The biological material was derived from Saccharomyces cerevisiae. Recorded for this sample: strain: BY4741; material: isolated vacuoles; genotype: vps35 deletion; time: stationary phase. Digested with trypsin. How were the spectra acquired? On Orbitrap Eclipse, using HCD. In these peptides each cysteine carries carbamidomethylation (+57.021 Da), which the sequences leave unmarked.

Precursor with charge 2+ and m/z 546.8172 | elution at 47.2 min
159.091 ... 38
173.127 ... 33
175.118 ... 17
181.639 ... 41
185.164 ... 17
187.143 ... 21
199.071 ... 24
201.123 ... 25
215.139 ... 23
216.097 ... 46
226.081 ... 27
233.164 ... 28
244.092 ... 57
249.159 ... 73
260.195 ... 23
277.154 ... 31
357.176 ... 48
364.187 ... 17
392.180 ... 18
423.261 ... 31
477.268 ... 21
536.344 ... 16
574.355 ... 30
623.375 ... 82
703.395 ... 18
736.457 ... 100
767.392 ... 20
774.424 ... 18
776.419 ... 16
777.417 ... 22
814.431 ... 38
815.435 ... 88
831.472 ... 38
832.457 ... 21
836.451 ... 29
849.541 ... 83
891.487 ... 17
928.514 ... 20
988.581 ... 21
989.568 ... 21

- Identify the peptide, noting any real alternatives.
  - NELISLYIK (prob. 99%)

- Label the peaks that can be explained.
  736.457 is y6; 815.435 is b7-H2O; 849.541 is y7; 623.375 is y5; 249.159 is internal-LY-CO; 244.092 is b2; 357.176 is b3; 216.097 is a2; 173.127 is internal-IS-CO; 277.154 is internal-LY; 423.261 is y3; 226.081 is b2-H2O; 201.123 is internal-IS; 260.195 is y2; 477.268 is internal-ISLY; 928.514 is b8-H2O; 364.187 is internal-SLY; 536.344 is y4

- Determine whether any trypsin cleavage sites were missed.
  None present.

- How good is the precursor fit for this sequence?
  That is an error of -2.6 ppm, since the calculated m/z is 546.8186.

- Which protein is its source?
  Ty transcription activator TEC1 (TEC1, P18412), residues 165 to 173.

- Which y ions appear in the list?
  y2, y3, y4, y5, y6 and y7.